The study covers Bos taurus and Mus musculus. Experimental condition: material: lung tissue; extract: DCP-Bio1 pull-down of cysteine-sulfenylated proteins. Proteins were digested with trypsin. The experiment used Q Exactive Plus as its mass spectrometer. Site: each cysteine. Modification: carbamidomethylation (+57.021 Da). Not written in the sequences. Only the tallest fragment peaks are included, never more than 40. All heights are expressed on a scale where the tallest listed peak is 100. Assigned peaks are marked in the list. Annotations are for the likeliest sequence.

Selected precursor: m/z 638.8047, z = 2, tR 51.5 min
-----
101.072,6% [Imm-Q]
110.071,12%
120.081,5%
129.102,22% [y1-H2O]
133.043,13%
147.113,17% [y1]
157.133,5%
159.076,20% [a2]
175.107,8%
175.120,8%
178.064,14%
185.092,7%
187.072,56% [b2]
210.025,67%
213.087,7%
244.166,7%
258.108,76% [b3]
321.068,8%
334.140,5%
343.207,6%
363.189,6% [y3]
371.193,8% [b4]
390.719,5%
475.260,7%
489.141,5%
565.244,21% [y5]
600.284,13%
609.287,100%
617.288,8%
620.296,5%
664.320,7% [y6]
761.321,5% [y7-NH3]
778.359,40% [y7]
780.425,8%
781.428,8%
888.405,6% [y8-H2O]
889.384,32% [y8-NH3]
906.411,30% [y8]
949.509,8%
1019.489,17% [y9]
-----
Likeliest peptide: DAALQNVSDSEK
Confidence: almost certain, 99%
Modified residues: none
Molecular formula: C51H85N15O23
Monoisotopic mass: 1275.5943 Da
Precursor mass error: +0.4 ppm
Cleavages seen: 8 of 11
From protein: Periplakin (Ppl, Q9R269)
Measured neutral mass: 1275.595 Da
Stretches of unproven order: D1-A2, S8-D9, S10-E11